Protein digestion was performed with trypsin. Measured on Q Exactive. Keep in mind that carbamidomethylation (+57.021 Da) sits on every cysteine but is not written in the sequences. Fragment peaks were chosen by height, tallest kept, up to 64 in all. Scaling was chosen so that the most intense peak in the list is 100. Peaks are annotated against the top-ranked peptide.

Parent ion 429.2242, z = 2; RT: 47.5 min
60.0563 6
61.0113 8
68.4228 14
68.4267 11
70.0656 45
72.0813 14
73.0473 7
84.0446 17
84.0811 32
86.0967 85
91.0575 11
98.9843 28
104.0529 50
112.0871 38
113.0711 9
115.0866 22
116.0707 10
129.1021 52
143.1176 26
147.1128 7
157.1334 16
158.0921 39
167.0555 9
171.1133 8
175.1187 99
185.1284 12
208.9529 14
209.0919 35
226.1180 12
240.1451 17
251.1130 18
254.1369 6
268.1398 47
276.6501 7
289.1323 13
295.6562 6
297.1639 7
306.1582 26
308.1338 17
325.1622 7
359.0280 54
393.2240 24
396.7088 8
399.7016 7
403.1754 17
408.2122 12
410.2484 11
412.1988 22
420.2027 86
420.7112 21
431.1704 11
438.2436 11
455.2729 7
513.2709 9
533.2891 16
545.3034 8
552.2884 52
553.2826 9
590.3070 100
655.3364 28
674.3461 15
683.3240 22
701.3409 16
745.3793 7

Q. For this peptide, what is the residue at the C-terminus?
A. Arginine, i.e. R.

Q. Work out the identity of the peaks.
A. 175.12 = y1+, 306.16 = y2+, 420.20 = y3+, 533.29 = y4+, 590.31 = y5+, 295.66 = y5++, 268.14 = b2+, 325.16 = b3+, 438.24 = b4+, 552.29 = b5+, 276.65 = b5++, 683.32 = b6+, 158.09 = y1-NH3+, 289.13 = y2-NH3+, 403.18 = y3-NH3+, 251.11 = b2-NH3+, 308.13 = b3-NH3+, 84.04 = a1+, 240.15 = a2+, 297.16 = a3+, 410.25 = a4+, 655.34 = a6+, 420.71 = precursor-NH3++, 143.12 = internal GI-CO, 171.11 = internal GI, 86.10 = imm L/I, 104.05 = imm M, 112.09 = imm R-NH3

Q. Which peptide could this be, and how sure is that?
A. [Gln->pyro-Glu]-QRGINMR, probability 99%

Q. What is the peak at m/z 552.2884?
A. At m/z 552.2884 the ion is b5+, which denotes the first 5 residues (QRGIN), charge 1+.

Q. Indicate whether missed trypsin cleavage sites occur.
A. The peptide has 1, after R2.

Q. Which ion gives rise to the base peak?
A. Ion y5+ is the peak at m/z 590.3070: the last 5 residues (GINMR), charge 1+.

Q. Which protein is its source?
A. Clustered mitochondria protein homolog (CLUH, O75153, Homo sapiens), residues 781 to 787; it is shared, with other genes numbering 1.